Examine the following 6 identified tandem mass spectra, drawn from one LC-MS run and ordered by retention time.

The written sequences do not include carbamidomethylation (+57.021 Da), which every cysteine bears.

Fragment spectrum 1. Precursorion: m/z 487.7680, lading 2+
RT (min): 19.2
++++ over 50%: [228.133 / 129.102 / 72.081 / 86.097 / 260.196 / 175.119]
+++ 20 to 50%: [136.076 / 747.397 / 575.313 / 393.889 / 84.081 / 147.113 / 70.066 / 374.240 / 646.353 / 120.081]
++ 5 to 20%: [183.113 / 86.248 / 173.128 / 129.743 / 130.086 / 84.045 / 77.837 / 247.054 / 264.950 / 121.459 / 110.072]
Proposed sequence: GAVTAGITER
Confidence: very likely
Matched peaks: b3 (228.13), imm(V) (72.08), imm(L/I) (86.10), y1 (175.12), y7 (747.40), y5 (575.31), y6 (646.35), imm(E-H2O) (84.05)

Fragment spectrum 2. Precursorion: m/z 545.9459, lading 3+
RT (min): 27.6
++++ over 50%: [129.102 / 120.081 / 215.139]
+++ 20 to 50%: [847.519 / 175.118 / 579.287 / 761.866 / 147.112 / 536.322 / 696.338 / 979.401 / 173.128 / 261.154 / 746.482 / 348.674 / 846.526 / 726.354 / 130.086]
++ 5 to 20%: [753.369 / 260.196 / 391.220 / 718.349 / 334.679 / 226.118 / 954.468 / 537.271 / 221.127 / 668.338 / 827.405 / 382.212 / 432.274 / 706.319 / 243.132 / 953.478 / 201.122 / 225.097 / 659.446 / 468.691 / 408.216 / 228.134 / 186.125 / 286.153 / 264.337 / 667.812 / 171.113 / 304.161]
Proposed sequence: ISHRDSLTFGNFNK
Confidence: near certain
Matched peaks: y1-H2O (129.10), imm(F) (120.08), y5 (579.29), y13^2 (761.87), y1 (147.11), b6 (696.34), a2 (173.13), y2 (261.15), b6^2 (348.67), y6 (726.35), y1-NH3 (130.09), y12^2 (718.35), y7 (827.41), b2 (201.12), y3 (408.22)

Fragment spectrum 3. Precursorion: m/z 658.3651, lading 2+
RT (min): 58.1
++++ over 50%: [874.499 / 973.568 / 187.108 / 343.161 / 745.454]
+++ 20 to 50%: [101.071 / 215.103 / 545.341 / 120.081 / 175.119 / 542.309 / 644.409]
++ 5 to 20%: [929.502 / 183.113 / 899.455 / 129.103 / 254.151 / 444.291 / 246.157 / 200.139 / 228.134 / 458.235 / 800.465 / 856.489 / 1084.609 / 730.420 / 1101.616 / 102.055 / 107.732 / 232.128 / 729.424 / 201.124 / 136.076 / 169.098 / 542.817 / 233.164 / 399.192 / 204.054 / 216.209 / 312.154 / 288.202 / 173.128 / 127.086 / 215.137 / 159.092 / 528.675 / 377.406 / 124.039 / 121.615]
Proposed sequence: DVQVETVTGVLR
Confidence: near certain
Matched peaks: y8 (874.50), y9 (973.57), a2 (187.11), b3 (343.16), y7 (745.45), imm(Q) (101.07), b2 (215.10), y5 (545.34), y1 (175.12), y10-H2O^2 (542.31), y6 (644.41), internal TV-H2O (183.11), y4 (444.29), internal VQ-CO (200.14), internal VQ (228.13), y8-H2O (856.49), y10-NH3 (1084.61), y10 (1101.62), imm(E) (102.06), internal TV (201.12), y2 (288.20), internal TV-CO (173.13)

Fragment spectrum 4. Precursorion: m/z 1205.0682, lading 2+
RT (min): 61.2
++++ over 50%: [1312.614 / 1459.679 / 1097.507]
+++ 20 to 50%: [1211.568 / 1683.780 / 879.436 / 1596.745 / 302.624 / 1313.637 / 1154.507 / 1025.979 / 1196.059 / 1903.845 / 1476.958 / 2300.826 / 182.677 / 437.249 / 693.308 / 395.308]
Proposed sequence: TSGIFGYSHFTGGFAGGQAEYVR
Confidence: very likely
Matched peaks: b13 (1312.61), b14 (1459.68), b10 (1097.51), y12 (1211.57), y16 (1683.78), y8 (879.44), y15 (1596.75), y19^2 (1025.98), p-H2O^2 (1196.06), y18 (1903.85), y3 (437.25)

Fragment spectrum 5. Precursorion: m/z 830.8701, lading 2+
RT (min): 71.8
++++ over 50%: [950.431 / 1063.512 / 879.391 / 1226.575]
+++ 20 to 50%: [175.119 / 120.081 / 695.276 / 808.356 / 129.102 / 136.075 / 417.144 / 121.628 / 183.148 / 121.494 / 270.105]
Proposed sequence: DATM(+15.99)YLAALCASSDR
Confidence: near certain
Matched peaks: y9 (950.43), y10 (1063.51), y8 (879.39), y11 (1226.58), y1 (175.12), y6 (695.28), y7 (808.36), imm(Y) (136.08), b4-H2O (417.14), b3-H2O (270.11)

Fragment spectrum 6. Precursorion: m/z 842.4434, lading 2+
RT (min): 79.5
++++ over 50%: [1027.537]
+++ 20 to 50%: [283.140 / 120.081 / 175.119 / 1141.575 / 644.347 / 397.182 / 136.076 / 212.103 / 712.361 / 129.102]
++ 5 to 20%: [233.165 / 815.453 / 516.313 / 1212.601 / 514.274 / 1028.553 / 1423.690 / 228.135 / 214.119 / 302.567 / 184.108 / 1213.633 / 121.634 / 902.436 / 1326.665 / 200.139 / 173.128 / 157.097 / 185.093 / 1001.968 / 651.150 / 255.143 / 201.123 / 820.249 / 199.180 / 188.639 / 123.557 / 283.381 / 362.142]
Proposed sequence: LFPNANPDALDLLDR
Confidence: very likely
Matched peaks: y9 (1027.54), internal PNA (283.14), imm(F) (120.08), y1 (175.12), y10 (1141.58), internal PNAN (397.18), internal PN (212.10), y13^2 (712.36), a2 (233.17), y7 (815.45), y4 (516.31), y11 (1212.60), y9^2 (514.27), y13 (1423.69), internal PN-CO (184.11), y12 (1326.67)

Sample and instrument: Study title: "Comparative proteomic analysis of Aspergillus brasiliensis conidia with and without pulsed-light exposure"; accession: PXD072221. The sample originates from Aspergillus brasiliensis CBS 101740. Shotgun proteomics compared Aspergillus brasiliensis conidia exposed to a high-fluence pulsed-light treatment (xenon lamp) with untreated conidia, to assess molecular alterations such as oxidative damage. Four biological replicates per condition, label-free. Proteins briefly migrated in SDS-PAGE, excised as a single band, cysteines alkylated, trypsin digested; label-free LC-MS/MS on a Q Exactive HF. Sample conditions: strain: CBS 101740; material: conidia; treatment: pulsed light; dose: 1.24 J/cm2. The peptides result from digestion with trypsin. Recorded on Q Exactive HF.